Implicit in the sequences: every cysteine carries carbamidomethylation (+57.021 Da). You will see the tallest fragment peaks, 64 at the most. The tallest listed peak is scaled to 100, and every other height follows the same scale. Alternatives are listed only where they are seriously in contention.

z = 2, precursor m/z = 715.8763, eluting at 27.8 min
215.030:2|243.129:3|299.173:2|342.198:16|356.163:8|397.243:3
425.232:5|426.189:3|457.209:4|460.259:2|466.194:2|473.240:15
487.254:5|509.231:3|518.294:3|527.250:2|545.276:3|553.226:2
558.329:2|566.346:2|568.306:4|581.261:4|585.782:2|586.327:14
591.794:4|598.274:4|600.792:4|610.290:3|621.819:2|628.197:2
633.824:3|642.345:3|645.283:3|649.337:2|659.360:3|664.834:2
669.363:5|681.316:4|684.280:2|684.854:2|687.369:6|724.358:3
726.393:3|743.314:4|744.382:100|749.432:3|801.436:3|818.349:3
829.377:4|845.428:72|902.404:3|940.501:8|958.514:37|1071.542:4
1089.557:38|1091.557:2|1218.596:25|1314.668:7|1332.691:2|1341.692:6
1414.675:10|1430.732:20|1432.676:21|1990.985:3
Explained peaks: y5 = 518.294 | y7 +PE = 744.382 | y8 +T = 845.428 | y9 +L = 958.514 | y10 +M = 1089.557 | y10++ = 545.276 | y11 +E = 1218.596 | b3 +VLE = 342.198 | b4 +M = 473.240 | b5 +L = 586.327 | b6 +T = 687.369 | y9-H2O = 940.501 | y10-H2O = 1071.542 | y11-H2O++ = 600.792 | y12-NH3 = 1314.668 | b5-H2O = 568.306 | b6-H2O = 669.363 | a5 = 558.329 | internal LEML = 487.254
Proposed peptide: VLEMLTPEQATAK [99%]
Calculated monoisotopic mass: 1429.7487 Da | Precursor mass error: -7.4 ppm | Intensity explained: 67% | Bond coverage: 6 of 12 | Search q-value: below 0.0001 | Precursor neutral mass: 1429.738 Da | Order taken from the database: V1-L2, P7-E8, Q9-K13

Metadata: The origin of the sample is Periconia digitata. Enzymatic digestion was performed using trypsin. Measured on timsTOF Pro.